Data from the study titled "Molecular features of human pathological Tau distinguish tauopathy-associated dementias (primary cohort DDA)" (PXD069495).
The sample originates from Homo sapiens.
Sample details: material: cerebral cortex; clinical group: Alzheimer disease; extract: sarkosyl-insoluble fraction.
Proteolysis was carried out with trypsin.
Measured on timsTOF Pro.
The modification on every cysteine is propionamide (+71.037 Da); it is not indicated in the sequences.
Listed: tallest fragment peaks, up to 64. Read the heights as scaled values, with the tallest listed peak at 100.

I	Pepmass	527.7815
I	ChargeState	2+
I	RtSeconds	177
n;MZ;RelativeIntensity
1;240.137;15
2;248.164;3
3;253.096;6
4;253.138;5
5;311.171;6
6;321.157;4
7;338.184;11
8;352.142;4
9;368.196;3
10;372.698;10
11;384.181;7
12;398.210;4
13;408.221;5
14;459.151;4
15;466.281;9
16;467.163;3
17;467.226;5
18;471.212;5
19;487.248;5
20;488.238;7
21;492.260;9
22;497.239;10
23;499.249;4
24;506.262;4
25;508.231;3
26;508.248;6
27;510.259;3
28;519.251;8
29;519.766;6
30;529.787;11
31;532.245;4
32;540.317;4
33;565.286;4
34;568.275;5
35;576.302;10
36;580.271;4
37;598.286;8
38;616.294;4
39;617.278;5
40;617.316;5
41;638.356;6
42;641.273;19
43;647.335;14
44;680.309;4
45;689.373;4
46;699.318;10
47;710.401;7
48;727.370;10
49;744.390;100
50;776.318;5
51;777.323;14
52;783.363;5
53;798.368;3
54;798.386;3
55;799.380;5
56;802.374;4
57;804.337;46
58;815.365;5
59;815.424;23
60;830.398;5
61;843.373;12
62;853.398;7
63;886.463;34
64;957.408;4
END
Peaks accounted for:
744.390,y7
886.463,y9
815.424,y8
240.137,b3
647.335,y6
372.698,y7²⁺
727.370,y7-NH3
576.302,y5
497.239,int PAAQE
492.260,y10²⁺
598.286,int PAAQET
488.238,y4-NH3
311.171,b4
408.221,b5
487.248,y4-H2O
248.164,y2
Proposed peptide: APAAPAAQETK
How sure: 99%
Mods: none
Monoisotopic mass: 1053.5455 Da
Intensity explained: 46%
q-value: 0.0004
From protein: Brain acid soluble protein 1 (BASP1, P80723)
Protein's organism: Homo sapiens
Neutral mass: 1053.548 Da
Residues the ladder does not order: A7-E9, T10-K11